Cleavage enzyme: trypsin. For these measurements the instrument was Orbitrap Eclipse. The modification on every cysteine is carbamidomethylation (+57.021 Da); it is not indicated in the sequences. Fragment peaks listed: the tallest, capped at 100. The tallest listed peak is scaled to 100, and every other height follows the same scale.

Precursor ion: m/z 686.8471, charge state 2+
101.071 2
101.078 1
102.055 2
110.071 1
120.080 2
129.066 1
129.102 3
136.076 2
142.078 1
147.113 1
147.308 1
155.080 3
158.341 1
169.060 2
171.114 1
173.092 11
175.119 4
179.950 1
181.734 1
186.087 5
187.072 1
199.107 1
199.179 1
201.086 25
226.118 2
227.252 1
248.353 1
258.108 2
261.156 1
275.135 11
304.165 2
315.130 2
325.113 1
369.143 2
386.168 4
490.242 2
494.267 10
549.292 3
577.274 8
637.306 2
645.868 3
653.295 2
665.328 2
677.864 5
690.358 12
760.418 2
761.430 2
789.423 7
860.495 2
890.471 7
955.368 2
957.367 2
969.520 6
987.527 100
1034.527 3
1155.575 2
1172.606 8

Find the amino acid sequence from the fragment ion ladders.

The precursor appears at m/z 686.8471 with charge 2+; its neutral mass is 1371.680 Da.

y-ion series, C-terminus onward, starting at 19.018 (water plus a proton):
y1 175.119: +156.101 = R
y2 304.165: +129.046 = E
y3 490.242: +186.077 = W
y4 577.274: +87.032 = S
y5 690.358: +113.084 = L/I
y6 789.423: +99.065 = V
y7 890.471: +101.048 = T
y8 987.527: +97.056 = P
y10 1172.606: +185.079 = a gap, perhaps A + N, or G + Q
Delta (MH+ - last y): 200.08 = a gap, perhaps A + E

The b-ion series, read from the N-terminus, with a start of 1.007 (one proton):
b2 201.086: +200.079 = a gap, perhaps A + E
b3 258.108: +57.022 = G
b4 386.168: +128.060 = Q

Partial sequence: <gap 200.079>GQPTVLSWER. Any L could be I.

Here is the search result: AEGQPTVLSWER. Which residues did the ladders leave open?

- AE: calculated 200.080, observed 200.079
Total: 1371.678 Da calculated, 1371.680 Da from the precursor.

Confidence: 99%
Fragment annotation: 101.07 immonium Q; 102.06 immonium E; 169.06 EG-H2O internal; 171.11 PT-CO internal; 173.09 a(2); 175.12 y(1); 186.09 GQ internal; 187.07 EG internal; 199.11 PT internal; 201.09 b(2); 226.12 QP internal; 258.11 b(3); 304.17 y(2); 315.13 EGQ internal; 369.14 b(4)-NH3; 386.17 b(4); 490.24 y(3); 494.27 y(8)²⁺; 549.29 y(9)-H2O²⁺; 577.27 y(4); 665.33 b(7)-H2O; 690.36 y(5); 789.42 y(6); 890.47 y(7); 969.52 y(8)-H2O; 987.53 y(8); 1155.58 y(10)-NH3; 1172.61 y(10)